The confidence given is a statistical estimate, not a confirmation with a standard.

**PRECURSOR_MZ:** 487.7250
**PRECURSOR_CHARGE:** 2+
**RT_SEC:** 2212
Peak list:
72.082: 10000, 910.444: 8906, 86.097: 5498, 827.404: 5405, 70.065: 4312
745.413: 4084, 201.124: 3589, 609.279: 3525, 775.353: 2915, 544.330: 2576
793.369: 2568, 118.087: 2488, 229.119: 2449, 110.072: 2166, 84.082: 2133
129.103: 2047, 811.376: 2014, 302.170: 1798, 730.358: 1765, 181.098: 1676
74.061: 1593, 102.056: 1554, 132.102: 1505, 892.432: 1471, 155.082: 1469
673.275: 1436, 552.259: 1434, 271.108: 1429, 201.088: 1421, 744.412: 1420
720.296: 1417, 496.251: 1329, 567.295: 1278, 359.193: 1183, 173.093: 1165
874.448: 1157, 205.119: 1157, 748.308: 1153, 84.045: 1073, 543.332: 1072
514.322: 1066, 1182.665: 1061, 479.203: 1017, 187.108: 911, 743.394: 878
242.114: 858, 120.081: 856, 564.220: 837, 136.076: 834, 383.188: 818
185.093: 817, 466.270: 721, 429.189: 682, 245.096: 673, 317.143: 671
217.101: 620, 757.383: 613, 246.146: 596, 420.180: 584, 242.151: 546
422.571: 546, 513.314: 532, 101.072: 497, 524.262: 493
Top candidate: M(+15.99)PYAHGPSV
Reliability: firm
Other candidates: n/a
Formula: C43H63N11O13S
Monoisotopic mass: 973.4328 Da
Matched intensity: 43%
Peak identities:
y1	118.087
y2	205.119
y3	302.170
y4	359.193
y5	496.251
y6	567.295
y7	730.358
y8	827.404
b2	245.096
b4	479.203
b6	673.275
b8²⁺	429.189
y2-H2O	187.108
b2-CH4SO	181.098
b5-CH4SO	552.259
b6-CH4SO	609.279
b8-CH4SO	793.369
b8-H2O²⁺	420.180
a2	217.101
int. GPS	242.114
Imm-P	70.065
Imm-V	72.082
Imm-H	110.072
Imm-Y	136.076

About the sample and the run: Sampled organism(s): Homo sapiens. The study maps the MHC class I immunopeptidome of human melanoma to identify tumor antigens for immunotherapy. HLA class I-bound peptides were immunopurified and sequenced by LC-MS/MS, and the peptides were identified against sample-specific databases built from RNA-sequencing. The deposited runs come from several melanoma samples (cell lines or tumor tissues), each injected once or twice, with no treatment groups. The peptides went into the measurement without being digested by a protease. Which instrument? orbitrap.